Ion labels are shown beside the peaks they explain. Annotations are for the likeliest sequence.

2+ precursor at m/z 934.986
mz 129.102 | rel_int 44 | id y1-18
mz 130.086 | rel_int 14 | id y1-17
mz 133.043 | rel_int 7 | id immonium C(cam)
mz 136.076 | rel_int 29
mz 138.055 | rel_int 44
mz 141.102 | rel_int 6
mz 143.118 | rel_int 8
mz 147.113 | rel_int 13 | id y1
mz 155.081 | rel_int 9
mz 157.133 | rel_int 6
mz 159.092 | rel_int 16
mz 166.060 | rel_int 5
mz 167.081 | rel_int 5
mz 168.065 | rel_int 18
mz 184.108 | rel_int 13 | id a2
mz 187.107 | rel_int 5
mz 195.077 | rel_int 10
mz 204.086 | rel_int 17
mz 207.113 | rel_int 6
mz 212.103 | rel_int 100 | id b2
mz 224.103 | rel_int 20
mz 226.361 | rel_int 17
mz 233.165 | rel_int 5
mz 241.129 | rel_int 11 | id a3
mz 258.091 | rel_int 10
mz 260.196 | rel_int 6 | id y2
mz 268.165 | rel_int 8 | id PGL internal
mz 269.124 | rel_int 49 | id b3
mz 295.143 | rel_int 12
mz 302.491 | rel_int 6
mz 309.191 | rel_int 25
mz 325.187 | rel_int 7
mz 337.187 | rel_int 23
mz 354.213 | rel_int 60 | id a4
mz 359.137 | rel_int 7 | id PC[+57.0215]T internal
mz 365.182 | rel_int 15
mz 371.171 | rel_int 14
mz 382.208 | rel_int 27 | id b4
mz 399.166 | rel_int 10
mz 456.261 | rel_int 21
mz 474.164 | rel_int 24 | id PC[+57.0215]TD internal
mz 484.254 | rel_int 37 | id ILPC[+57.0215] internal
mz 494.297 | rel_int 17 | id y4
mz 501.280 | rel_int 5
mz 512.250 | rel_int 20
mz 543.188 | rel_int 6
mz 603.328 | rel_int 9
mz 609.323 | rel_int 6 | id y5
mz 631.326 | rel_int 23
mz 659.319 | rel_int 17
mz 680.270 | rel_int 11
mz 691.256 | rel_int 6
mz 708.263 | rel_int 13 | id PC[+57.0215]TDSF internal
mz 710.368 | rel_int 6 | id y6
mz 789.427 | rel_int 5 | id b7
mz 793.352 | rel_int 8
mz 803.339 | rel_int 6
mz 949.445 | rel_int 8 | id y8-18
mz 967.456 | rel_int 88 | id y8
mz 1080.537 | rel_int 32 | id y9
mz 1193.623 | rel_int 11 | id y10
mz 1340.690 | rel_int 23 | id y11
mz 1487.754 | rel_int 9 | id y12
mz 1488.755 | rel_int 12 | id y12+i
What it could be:
- [+57.0215]-GPGLFFILPC[+57.0215]TDSFIK | 0.45
Neutral mass: 1867.957 Da

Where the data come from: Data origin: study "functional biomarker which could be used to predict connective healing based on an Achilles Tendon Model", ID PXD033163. The sample was taken from Homo sapiens. Sample details: material: Achilles tendon biopsy; clinical group: acute Achilles tendon rupture; method: C18 nanoLC, Q Exactive HF, data-dependent HCD. Enzyme used for proteolysis: trypsin. Which fragmentation method? HCD.